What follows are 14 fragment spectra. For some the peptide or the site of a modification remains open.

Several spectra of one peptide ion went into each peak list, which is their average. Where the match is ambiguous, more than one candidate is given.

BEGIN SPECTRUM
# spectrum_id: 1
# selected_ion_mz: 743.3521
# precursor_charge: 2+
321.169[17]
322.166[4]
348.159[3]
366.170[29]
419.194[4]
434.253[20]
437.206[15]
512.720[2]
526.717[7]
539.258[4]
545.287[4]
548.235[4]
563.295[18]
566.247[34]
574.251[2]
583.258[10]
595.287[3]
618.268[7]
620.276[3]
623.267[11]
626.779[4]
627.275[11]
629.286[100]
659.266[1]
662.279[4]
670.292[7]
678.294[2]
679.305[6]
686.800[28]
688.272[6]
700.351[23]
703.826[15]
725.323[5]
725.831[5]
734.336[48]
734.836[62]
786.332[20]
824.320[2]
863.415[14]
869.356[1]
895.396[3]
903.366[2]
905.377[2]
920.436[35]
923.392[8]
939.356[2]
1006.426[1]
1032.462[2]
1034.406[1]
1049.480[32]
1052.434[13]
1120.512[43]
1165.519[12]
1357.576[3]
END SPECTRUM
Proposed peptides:
* LDHAEGYHELSSK (99%)
Matched peaks: {"y3": 321.17, "b3-H2O": 348.16, "b3": 366.17, "b4-H2O": 419.19, "y4": 434.25, "b4": 437.21, "b9²⁺": 526.72, "y5-H2O": 545.29, "b5-H2O": 548.24, "y5": 563.30, "b5": 566.25, "b10-H2O²⁺": 574.25, "b10²⁺": 583.26, "y11-H2O²⁺": 620.28, "b6": 623.27, "b11²⁺": 626.78, "y11²⁺": 629.29, "b12²⁺": 670.29, "y12-NH3²⁺": 678.29, "y12²⁺": 686.80, "y6": 700.35, "p-H2O²⁺": 734.34, "p-NH3²⁺": 734.84, "b7": 786.33, "y7": 863.42, "a8": 895.40, "b8-H2O": 905.38, "y8": 920.44, "b8": 923.39, "y9-NH3": 1032.46, "b9-H2O": 1034.41, "y9": 1049.48, "b9": 1052.43, "y10": 1120.51, "b10": 1165.52}

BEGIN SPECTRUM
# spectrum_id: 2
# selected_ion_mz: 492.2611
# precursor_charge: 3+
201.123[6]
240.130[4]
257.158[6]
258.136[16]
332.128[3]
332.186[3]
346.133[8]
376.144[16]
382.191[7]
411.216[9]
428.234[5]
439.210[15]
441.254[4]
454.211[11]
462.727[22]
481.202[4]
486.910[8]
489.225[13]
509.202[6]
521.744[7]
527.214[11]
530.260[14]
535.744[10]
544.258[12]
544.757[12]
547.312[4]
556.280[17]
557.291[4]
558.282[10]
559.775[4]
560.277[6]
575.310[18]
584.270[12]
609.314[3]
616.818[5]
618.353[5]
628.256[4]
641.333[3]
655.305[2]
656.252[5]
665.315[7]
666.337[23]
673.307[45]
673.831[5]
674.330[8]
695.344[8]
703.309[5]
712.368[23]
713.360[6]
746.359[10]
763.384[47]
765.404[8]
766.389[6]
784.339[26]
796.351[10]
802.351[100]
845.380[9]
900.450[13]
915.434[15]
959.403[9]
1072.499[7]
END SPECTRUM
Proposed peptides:
* KDLAFHPDYLQK (99%)
Matched peaks: {"y2-H2O": 257.16, "y2-NH3": 258.14, "int PDY": 376.14, "y6²⁺": 382.19, "b4-NH3": 411.22, "b8-NH3²⁺": 454.21, "b8²⁺": 462.73, "int PDYL": 489.23, "b9-NH3²⁺": 535.74, "b9²⁺": 544.26, "b9²⁺ isotope": 544.76, "a5": 547.31, "b5-H2O": 557.29, "b5-NH3": 558.28, "y9²⁺": 559.78, "y9²⁺ isotope": 560.28, "b5": 575.31, "y11-NH3²⁺": 665.32, "y5": 666.34, "y11²⁺": 673.83, "b6-NH3": 695.34, "b6": 712.37, "b6 isotope": 713.36, "y6-NH3": 746.36, "y6": 763.38, "y7": 900.45}

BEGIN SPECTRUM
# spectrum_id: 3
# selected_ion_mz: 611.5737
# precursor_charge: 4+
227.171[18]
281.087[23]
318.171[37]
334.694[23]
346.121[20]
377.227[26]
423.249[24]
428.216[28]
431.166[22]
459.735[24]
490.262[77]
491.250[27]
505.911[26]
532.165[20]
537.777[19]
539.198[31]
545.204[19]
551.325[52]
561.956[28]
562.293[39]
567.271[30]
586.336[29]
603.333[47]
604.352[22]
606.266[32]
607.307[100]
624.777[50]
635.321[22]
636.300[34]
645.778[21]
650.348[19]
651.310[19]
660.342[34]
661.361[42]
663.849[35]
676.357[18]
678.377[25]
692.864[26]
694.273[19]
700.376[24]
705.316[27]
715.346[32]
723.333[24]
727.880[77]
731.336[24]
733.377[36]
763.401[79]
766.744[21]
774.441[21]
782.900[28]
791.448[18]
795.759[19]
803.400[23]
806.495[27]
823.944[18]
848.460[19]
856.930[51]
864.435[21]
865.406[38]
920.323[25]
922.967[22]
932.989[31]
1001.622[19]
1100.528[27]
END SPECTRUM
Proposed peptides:
* HGVGVEGIVN[Deamidated]HILQAWEIATGNK (98%)
Matched peaks: {"y3": 318.17, "y8²⁺": 459.74, "y5": 490.26, "y6": 603.33, "b12²⁺": 607.31, "b7": 636.30, "b13²⁺": 663.85, "y7-NH3": 715.35, "b14²⁺": 727.88, "b15²⁺": 763.40, "b9": 848.46, "y17²⁺": 932.99, "b11": 1100.53}

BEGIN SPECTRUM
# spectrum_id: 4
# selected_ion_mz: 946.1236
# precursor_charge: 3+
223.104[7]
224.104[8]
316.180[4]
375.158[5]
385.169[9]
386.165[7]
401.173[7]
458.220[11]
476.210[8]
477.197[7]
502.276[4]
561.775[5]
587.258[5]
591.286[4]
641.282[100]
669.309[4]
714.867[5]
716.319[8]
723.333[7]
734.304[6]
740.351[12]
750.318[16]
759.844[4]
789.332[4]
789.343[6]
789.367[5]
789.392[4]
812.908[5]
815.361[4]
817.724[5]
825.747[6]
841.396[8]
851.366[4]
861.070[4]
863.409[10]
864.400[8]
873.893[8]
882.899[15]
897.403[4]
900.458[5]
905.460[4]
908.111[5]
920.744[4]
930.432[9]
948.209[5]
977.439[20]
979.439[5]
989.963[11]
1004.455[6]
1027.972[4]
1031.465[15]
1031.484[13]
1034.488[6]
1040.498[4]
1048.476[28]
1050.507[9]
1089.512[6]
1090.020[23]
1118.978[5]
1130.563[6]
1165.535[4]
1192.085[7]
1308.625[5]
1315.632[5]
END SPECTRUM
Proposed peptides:
* ISQEEYLNAPGETYSVTLTVPGTYGF (90%)
Matched peaks: {"y2": 223.10, "int TLT": 316.18, "int PGET": 385.17, "y3": 386.17, "b4": 458.22, "int PGTYG": 476.21, "b5": 587.26, "y6": 641.28, "y7": 740.35, "b6": 750.32, "y8": 841.40, "b7": 863.41, "b7 isotope": 864.40, "b8": 977.44, "b9": 1048.48}

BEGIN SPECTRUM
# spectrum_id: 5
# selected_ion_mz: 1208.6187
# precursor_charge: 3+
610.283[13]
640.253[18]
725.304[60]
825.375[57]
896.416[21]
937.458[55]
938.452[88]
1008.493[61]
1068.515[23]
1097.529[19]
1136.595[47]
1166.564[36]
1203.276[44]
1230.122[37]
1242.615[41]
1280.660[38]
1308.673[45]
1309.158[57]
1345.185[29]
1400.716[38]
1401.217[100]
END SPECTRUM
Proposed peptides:
* IADYFDVIAGTSTGALLASMLAAPDENNRPLFAAK (60%)
* none of these (40%)
Matched peaks: {"b5": 610.28, "b6": 725.30, "b8": 937.46, "b9": 1008.49, "b11": 1166.56, "y26²⁺": 1308.67, "y26²⁺ isotope": 1309.16, "y28²⁺": 1400.72, "y28²⁺ isotope": 1401.22}

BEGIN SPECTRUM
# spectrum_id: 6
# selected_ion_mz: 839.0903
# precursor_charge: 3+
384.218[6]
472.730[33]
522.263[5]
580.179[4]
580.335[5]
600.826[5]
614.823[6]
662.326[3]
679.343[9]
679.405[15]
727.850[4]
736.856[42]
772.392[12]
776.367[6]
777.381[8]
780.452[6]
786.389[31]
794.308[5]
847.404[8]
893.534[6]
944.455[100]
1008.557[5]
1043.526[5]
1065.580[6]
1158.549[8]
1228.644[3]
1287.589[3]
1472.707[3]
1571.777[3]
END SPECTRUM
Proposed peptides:
* KSPAPVVTIDGYEDVPANDESALK (99%)
Matched peaks: {"b4": 384.22, "y9²⁺": 472.73, "y10²⁺": 522.26, "b6": 580.34, "b12²⁺": 614.82, "y6": 662.33, "b13²⁺": 679.34, "b7": 679.41, "b14-H2O²⁺": 727.85, "b14²⁺": 736.86, "y7": 776.37, "b15-H2O²⁺": 777.38, "b8": 780.45, "b15²⁺": 786.39, "y8": 847.40, "b9": 893.53, "y9": 944.46, "b10": 1008.56, "y10": 1043.53, "b11": 1065.58, "y11": 1158.55, "b12": 1228.64, "y12": 1287.59, "b14": 1472.71, "b15": 1571.78}

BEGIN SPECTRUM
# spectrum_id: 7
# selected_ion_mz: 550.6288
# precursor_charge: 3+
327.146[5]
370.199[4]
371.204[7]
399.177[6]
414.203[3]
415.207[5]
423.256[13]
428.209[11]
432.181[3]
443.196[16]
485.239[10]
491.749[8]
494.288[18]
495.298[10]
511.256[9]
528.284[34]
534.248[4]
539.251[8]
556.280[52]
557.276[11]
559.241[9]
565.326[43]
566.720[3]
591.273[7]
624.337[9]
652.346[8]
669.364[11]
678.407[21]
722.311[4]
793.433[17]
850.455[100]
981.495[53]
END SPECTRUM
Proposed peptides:
* LAANWIMGDIAAYLK (99%)
Matched peaks: {"b4": 370.20, "int NWI": 414.20, "y3": 423.26, "int AANW": 443.20, "int ANWI": 485.24, "y4": 494.29, "y4 isotope": 495.30, "a5": 528.28, "b5-NH3": 539.25, "b5": 556.28, "b5 isotope": 557.28, "y5": 565.33, "b6": 669.36, "y6": 678.41, "y7": 793.43, "y8": 850.46, "y9": 981.50}

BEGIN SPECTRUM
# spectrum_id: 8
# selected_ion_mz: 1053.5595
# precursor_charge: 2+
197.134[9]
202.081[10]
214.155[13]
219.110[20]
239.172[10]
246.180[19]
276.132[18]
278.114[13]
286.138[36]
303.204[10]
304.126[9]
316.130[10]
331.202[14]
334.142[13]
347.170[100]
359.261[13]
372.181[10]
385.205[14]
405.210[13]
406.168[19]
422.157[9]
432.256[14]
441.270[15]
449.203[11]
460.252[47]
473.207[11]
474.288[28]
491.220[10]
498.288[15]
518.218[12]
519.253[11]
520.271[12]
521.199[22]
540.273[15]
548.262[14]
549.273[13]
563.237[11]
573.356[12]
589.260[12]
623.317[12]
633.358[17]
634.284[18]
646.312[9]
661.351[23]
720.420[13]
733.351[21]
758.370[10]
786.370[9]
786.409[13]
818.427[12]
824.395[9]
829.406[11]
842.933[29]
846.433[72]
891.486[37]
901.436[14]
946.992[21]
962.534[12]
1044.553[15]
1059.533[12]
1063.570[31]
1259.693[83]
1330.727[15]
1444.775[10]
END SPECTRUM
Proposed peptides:
* IVLDGYN[Deamidated]APVTAGNFVDLVK (99%)
Matched peaks: {"y2": 246.18, "int LDG": 286.14, "y3": 359.26, "int VLDG": 385.21, "b4": 441.27, "int LDGY": 449.20, "y4": 474.29, "b5": 498.29, "int PVTAGN": 540.27, "y5": 573.36, "a6": 633.36, "b6": 661.35, "y6": 720.42, "b7-H2O": 758.37, "b8-H2O": 829.41, "y8": 891.49, "p-H2O²⁺": 1044.55, "y10": 1063.57, "y12": 1259.69, "y13": 1330.73}

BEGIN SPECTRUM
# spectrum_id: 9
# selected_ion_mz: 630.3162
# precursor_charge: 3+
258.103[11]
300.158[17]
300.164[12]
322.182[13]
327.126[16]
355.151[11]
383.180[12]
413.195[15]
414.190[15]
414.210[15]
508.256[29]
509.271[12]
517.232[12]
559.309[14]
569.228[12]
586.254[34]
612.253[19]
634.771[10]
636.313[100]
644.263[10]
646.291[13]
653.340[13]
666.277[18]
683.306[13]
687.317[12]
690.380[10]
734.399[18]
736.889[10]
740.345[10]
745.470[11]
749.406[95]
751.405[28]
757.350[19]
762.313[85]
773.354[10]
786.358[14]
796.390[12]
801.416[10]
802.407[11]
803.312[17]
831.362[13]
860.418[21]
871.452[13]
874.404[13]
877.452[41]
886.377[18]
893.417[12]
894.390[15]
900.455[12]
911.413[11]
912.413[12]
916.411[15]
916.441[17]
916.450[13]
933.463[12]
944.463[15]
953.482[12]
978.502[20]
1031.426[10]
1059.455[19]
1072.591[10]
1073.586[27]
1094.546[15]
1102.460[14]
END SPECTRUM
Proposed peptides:
* IWNN[Deamidated]GPLDTQIQWFR (80%)
* IWN[Deamidated]NGPLDTQIQWFR (15%)
Localization is not certain.
Matched peaks for the leading candidate: {"b2": 300.16, "y2": 322.18, "b3": 414.21, "y3": 508.26, "b5-NH3": 569.23, "b5": 586.25, "y4": 636.31, "b6-NH3": 666.28, "b6": 683.31, "y5": 749.41, "y13-H2O²⁺": 786.36, "b7": 796.39, "y6-NH3": 860.42, "y6": 877.45, "b8-H2O": 893.42, "b8-NH3": 894.39, "b8": 911.41, "b8 isotope": 912.41, "y7": 978.50}

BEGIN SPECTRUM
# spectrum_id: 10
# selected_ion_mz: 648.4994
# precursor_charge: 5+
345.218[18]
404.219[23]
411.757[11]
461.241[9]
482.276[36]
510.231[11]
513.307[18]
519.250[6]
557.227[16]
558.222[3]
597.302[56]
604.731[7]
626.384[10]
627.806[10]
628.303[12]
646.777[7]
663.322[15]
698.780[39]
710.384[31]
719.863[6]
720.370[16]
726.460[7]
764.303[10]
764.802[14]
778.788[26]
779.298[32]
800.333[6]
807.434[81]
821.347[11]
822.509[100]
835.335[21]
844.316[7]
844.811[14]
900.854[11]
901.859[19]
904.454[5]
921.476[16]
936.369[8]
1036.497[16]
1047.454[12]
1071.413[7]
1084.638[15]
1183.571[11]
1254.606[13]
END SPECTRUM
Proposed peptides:
* LC[Carbamidomethyl]SDAEGHLEAHYADMLAAFDNPLDHLGR (90%)
Matched peaks: {"y3": 345.22, "y7²⁺": 404.22, "y8²⁺": 461.24, "y4": 482.28, "b15³⁺": 557.23, "y5": 597.30, "y11²⁺": 627.81, "y11²⁺ isotope": 628.30, "y12²⁺": 663.32, "y6": 710.38, "y13²⁺": 719.86, "y7": 807.43, "b15²⁺": 835.34, "b16²⁺": 900.85, "y8-NH3": 904.45, "y8": 921.48, "y9": 1036.50, "y10": 1183.57, "y11": 1254.61}

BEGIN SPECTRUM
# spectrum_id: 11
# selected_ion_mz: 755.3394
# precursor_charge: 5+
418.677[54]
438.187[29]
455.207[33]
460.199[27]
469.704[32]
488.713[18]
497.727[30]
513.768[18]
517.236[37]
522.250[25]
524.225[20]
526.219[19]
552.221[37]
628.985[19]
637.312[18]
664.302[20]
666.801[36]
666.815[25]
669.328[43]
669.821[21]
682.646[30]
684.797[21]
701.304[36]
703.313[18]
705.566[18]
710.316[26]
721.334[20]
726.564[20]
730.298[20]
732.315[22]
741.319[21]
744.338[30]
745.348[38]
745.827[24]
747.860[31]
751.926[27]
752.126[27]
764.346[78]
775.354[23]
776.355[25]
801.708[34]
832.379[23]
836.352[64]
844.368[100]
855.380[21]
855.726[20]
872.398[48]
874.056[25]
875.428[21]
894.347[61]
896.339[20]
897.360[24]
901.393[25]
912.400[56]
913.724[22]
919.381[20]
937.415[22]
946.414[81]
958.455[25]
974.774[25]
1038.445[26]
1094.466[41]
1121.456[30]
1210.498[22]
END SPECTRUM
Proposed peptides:
* HLHEFGDTTN[Deamidated]GC[Carbamidomethyl]ISTGPHFNPN[Deamidated]NLTHGAPEDEVR (50%)
* HLHEFGDTTN[Deamidated]GC[Carbamidomethyl]ISTGPHFNPNN[Deamidated]LTHGAPEDEVR (35%)
* none of these (15%)
Localization is not certain.
Matched peaks for the leading candidate: {"b7²⁺": 418.68, "b8-H2O²⁺": 460.20, "b4": 517.24, "b14³⁺": 524.23, "b5": 664.30, "y12²⁺": 669.33, "y12²⁺ isotope": 669.82, "y19³⁺": 701.30, "b6-H2O": 703.31, "b6": 721.33, "y6": 744.34, "p-NH3⁵⁺": 751.93, "p-NH3⁵⁺ isotope": 752.13, "y14²⁺": 775.35, "y22³⁺": 801.71, "y15²⁺": 832.38, "b7": 836.35, "y8-NH3": 855.38, "y8": 872.40, "y24³⁺": 874.06, "y25³⁺": 912.40, "b8-H2O": 919.38, "b8": 937.42, "b9": 1038.45, "b11": 1210.50}

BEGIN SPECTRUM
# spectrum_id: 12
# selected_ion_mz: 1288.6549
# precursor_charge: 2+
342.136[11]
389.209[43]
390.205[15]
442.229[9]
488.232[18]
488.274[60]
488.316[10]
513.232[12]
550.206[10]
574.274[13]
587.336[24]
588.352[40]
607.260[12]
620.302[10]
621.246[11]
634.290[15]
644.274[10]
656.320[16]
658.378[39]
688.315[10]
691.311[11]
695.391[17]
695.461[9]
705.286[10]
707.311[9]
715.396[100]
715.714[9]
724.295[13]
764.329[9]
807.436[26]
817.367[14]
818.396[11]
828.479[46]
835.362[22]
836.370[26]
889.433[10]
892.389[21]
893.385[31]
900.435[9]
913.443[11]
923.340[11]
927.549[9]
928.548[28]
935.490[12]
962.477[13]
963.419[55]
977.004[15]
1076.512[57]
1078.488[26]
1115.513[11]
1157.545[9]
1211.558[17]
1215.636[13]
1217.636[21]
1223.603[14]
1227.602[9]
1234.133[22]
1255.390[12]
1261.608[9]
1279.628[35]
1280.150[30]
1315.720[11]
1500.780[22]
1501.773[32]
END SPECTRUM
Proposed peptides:
* ITDEFTGAGAIGQ[Deamidated]VC[Carbamidomethyl]QVIGAVVDVR (75%)
* ITDEFTGAGAIGQVC[Carbamidomethyl]Q[Deamidated]VIGAVVDVR (20%)
Localization is not certain.
Matched peaks for the leading candidate: {"y3": 389.21, "y3 isotope": 390.21, "y4": 488.27, "y5": 587.34, "y6": 658.38, "b6": 707.31, "y7": 715.40, "b7": 764.33, "y15²⁺": 807.44, "b8-H2O": 817.37, "y8": 828.48, "b8": 835.36, "b9": 892.39, "y9": 927.55, "y19²⁺": 935.49, "b10": 963.42, "y20-H2O²⁺": 977.00, "b11": 1076.51, "b12-H2O": 1115.51, "y11": 1215.64, "y24-NH3²⁺": 1223.60, "p-H2O²⁺": 1279.63, "p-NH3²⁺": 1280.15, "y14": 1500.78, "y14 isotope": 1501.77}

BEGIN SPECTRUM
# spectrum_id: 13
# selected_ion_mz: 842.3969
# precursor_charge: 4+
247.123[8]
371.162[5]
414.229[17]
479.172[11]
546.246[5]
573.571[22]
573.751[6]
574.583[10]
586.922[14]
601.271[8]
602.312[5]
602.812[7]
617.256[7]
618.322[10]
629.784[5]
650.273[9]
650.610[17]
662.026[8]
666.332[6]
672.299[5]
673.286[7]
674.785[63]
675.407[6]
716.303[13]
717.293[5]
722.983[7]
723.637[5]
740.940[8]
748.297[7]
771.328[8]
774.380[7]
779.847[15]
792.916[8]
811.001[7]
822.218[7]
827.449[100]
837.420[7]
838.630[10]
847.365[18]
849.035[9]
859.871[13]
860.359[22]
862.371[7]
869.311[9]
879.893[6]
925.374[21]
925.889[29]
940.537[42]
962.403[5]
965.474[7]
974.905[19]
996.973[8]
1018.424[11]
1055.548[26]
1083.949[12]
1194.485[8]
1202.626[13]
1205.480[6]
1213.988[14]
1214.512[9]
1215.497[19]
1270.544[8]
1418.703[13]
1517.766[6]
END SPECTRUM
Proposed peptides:
* KM[Oxidation]DNC[Carbamidomethyl]KPC[Carbamidomethyl]GGAIPLC[Carbamidomethyl]MVSEFDLPLDLVDR (90%)
Matched peaks: {"y7²⁺": 414.23, "int SEFD": 479.17, "b15³⁺": 573.57, "int PLC[Carbamidomethyl]MV": 601.27, "b16³⁺": 617.26, "b17³⁺": 650.27, "b17³⁺ isotope": 650.61, "y11²⁺": 666.33, "b12²⁺": 674.79, "b20³⁺": 771.33, "b14²⁺": 779.85, "y7": 827.45, "b22³⁺": 847.37, "b15²⁺": 859.87, "b15²⁺ isotope": 860.36, "b16²⁺": 925.37, "b16²⁺ isotope": 925.89, "y8": 940.54, "b17²⁺": 974.91, "b18²⁺": 1018.42, "y9": 1055.55, "y10": 1202.63, "b21-NH3²⁺": 1205.48, "b21²⁺": 1213.99, "b22²⁺": 1270.54, "y12": 1418.70, "y13": 1517.77}

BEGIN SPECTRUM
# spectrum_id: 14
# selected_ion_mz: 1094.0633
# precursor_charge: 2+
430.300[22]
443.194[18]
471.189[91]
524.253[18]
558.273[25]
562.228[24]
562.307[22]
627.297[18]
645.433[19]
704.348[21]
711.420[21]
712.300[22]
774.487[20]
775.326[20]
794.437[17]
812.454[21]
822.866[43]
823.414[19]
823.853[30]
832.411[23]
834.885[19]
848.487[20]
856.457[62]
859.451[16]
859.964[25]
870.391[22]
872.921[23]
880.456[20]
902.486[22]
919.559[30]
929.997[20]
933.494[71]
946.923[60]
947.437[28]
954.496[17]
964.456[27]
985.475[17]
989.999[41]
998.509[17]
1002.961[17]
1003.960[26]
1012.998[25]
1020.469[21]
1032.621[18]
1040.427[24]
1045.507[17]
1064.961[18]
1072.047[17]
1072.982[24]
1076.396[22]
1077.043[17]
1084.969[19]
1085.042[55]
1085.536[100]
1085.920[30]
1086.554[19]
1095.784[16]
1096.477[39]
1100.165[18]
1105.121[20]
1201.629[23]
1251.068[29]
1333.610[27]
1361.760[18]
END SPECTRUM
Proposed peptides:
* HADFPGSNNGTGLFQTIIGLK (90%)
Matched peaks: {"y4": 430.30, "a4": 443.19, "b4": 471.19, "b7": 712.30, "b16²⁺": 822.87, "b17-H2O²⁺": 870.39, "y8": 919.56, "b19²⁺": 964.46, "y19²⁺": 990.00, "y9": 1032.62, "p-H2O²⁺": 1085.04, "p-NH3²⁺": 1085.54, "y13": 1361.76}

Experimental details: Sample organism: Zea mays. Fragmentation was carried out by CID.